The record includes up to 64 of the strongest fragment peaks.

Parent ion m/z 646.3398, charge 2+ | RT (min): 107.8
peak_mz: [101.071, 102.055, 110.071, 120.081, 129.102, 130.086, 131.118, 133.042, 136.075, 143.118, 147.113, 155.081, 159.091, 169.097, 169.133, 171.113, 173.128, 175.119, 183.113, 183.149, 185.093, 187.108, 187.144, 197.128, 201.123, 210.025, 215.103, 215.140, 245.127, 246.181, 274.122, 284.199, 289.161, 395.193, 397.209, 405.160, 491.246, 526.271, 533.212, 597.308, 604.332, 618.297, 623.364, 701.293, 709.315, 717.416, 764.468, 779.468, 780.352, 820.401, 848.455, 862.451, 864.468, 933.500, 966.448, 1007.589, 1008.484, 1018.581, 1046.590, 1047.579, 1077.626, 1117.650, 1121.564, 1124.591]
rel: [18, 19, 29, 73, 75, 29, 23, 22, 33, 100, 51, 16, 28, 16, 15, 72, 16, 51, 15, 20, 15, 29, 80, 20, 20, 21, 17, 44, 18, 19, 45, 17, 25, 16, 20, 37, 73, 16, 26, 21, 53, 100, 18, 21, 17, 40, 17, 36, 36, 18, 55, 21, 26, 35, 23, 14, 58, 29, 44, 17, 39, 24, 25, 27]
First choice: AVLC[Carbamidomethyl]MLLGGTEK
Reliability: almost certain
Modifications: carbamidomethylation on C4
Mass error: -2.0 ppm
Matched intensity: 35%
Measured neutral mass: 1290.665 Da
Residues whose order the peaks leave open: A1-V2, G8-E11
Peak annotations: 143.12: a2, 129.10: y1-H2O, 491.25: y5, 171.11: b2, 1008.48: y9, 848.46: y8, 604.33: y6, 147.11: y1, 717.42: y7, 405.16: internal LC[Carbamidomethyl]M, 130.09: y1-NH3, 1121.56: y10, 133.04: immonium C(cam), 102.06: immonium E, 284.20: b3

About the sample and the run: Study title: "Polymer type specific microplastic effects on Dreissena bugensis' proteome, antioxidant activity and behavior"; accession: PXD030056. The material is from Dreissena rostriformis bugensis. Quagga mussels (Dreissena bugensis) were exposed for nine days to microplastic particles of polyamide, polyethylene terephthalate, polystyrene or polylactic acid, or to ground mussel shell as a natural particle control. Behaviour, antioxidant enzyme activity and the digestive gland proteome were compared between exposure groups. Sample conditions: material: digestive gland. The peptides result from digestion with trypsin. MS/MS acquired on Q Exactive HF-X.